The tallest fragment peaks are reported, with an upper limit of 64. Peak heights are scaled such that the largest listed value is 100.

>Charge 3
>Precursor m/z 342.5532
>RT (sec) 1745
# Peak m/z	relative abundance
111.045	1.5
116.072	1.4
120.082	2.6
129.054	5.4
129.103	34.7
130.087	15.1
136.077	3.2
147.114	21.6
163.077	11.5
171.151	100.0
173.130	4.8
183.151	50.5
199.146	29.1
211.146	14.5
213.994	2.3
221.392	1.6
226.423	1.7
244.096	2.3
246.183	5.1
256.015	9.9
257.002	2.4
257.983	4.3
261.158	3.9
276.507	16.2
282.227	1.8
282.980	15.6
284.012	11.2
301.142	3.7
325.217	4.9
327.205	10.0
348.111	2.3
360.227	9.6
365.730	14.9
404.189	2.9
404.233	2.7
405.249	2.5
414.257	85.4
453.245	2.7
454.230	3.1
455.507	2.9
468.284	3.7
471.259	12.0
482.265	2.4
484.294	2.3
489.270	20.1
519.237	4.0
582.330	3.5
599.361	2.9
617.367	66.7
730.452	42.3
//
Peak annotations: [(147.11, "y1"), (246.18, "y2"), (360.23, "y3"), (489.27, "y4"), (617.37, "y5"), (730.45, "y6"), (365.73, "y6++"), (414.26, "y7++"), (276.51, "y7+++"), (199.15, "b2"), (129.10, "y1-H2O"), (130.09, "y1-NH3"), (471.26, "y4-H2O"), (599.36, "y5-H2O"), (405.25, "y7-H2O++"), (171.15, "a2"), (183.15, "internal-PL-CO"), (211.15, "internal-PL"), (244.10, "internal-EN"), (468.28, "internal-PLKE"), (582.33, "internal-PLKEN")]
First choice: VVPLKENVK, very high
Mods: none | Formula: C47H84N12O13 | Order taken from the database: none

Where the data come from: The sample is from Homo sapiens. Digested with trypsin. Fragmentation used: HCD.